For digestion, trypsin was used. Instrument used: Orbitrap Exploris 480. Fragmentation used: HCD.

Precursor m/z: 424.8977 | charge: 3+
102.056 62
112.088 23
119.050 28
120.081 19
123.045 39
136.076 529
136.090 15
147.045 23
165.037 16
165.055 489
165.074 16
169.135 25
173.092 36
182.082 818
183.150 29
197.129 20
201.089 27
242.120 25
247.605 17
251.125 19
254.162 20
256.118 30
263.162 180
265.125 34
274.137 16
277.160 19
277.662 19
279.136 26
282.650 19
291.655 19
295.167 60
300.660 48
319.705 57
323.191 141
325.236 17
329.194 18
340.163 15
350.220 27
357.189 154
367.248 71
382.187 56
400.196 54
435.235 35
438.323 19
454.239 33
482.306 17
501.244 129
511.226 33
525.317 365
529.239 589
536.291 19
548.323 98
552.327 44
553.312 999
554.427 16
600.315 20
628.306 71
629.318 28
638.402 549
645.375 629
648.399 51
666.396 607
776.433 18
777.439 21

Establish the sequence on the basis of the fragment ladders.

In neutral form, the 3+ precursor at m/z 424.8977 has a mass of 1271.671 Da.

Starting from water plus a proton (19.018), the y series reads from the C-terminus:
y1 182.082: +163.064 = Y
y2 279.136: +97.054 = P
y3 435.235: +156.099 = R
y4 548.323: +113.088 = L/I
y5 645.375: +97.052 = P
Subtracting the last y ion from MH+: 627.30 = a stretch of undetermined residues

In the b series, reading runs from the N-terminus and begins at a proton (1.007):
b 400.196: +399.189 = a stretch of undetermined residues
b 529.239: +129.043 = E
b 628.306: +99.067 = V

That gives <gap 399.189>EVPLRPY; these steps do not settle the rest. Leu and Ile weigh the same, so both are written L.

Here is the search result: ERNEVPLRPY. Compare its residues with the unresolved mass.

399.189 Da is ERN, whose residues add up to 399.187.
The whole peptide comes to 1271.662 Da, against 1271.671 measured.

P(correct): 99%
Ions assigned: 102.056 (a1), 112.088 (imm. R-17), 136.076 (imm. Y), 169.135 (internal VP-28), 182.082 (y1), 197.129 (internal VP), 254.162 (internal RP), 256.118 (b4-18(2+)), 265.125 (b4(2+)), 279.136 (y2), 323.191 (y5(2+)), 367.248 (internal PLR), 382.187 (b3-18), 400.196 (b3), 435.235 (y3), 501.244 (a4), 511.226 (b4-18), 529.239 (b4), 548.323 (y4), 600.315 (a5), 628.306 (b5), 645.375 (y5)